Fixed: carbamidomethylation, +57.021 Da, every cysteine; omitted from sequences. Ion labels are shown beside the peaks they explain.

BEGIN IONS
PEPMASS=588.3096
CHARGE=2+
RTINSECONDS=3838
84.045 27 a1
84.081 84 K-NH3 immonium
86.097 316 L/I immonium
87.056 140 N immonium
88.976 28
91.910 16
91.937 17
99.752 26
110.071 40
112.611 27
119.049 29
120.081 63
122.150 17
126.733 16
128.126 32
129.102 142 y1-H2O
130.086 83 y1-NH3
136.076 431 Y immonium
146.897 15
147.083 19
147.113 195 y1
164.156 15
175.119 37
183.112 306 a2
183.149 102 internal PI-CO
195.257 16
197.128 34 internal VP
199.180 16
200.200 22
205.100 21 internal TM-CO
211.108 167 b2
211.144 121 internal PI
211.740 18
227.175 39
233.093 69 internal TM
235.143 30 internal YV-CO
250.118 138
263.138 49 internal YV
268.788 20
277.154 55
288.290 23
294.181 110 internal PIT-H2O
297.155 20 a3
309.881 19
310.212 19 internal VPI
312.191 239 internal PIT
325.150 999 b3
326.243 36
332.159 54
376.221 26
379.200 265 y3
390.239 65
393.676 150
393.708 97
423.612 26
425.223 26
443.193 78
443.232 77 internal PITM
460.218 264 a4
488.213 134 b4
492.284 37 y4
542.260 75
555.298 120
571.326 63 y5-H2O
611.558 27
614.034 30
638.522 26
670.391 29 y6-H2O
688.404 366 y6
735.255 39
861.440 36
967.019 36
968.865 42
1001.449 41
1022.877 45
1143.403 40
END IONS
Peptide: (pyro)-QVNYVPITMK
Estimated confidence: 99%
Elemental formula: C54H86N12O15S
Calculated monoisotopic mass: 1174.6056 Da
Error: -0.8 ppm
Backbone bonds with an ion: 6 of 9
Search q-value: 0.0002
Residues whose order the peaks leave open: Q1-V2, V5-P6, T8-M9

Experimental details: Sample source (organism): Schistosoma mansoni. Sample details: material: esophageal fragment of adult worm; time: adult, 45 days after mouse infection. The proteins were cleaved with trypsin. For these measurements the instrument was Q Exactive HF.